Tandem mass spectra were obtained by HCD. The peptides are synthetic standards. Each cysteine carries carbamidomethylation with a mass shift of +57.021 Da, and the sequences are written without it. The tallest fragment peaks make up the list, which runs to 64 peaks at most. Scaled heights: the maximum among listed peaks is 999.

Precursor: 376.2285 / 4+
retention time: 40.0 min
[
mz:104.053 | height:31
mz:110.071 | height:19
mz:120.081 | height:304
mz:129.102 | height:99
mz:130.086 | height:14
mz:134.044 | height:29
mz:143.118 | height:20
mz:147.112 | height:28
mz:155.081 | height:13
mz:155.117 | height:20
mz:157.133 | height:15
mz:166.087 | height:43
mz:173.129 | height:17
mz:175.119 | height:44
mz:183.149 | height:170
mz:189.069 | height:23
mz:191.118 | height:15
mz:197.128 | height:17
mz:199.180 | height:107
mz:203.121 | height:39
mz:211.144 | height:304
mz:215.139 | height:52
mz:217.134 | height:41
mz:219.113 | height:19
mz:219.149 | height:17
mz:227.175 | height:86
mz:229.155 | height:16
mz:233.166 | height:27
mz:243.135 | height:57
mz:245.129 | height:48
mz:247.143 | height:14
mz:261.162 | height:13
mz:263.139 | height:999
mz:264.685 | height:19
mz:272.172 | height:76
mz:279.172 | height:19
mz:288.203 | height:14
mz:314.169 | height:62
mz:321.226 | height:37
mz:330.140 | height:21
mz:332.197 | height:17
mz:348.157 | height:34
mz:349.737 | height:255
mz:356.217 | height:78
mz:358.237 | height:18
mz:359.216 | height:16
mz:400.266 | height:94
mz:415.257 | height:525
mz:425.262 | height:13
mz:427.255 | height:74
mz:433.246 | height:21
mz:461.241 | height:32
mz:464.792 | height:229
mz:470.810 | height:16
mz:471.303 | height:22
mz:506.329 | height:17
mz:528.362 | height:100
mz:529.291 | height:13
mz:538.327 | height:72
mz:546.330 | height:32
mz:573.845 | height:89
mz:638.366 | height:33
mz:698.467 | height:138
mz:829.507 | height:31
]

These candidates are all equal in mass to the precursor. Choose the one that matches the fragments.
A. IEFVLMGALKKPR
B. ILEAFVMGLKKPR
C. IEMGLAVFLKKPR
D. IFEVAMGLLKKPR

Choose B, ILEAFVMGLKKPR. Ion matches (b and y): 7 for A, 18 for B, 7 for C and 7 for D.

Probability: 99%
What each peak is: 175.119 y1, 272.172 y2, 400.266 y3, 528.362 y4, 264.685 y4^2, 321.226 y5^2, 698.467 y6, 349.737 y6^2, 829.507 y7, 415.257 y7^2, 464.792 y8^2, 538.327 y9^2, 359.216 y9^3, 573.845 y10^2, 638.366 y11^2, 227.175 b2, 356.217 b3, 427.255 b4, 199.180 a2, 189.069 int(MG), 191.118 int(AF-CO), 215.139 int(LE-CO), 219.113 int(AF), 219.149 int(FV-CO), 243.135 int(LE), 247.143 int(FV), 314.169 int(LEA), 348.157 int(EAF), 461.241 int(LEAF), 104.053 imm. M, 120.081 imm. F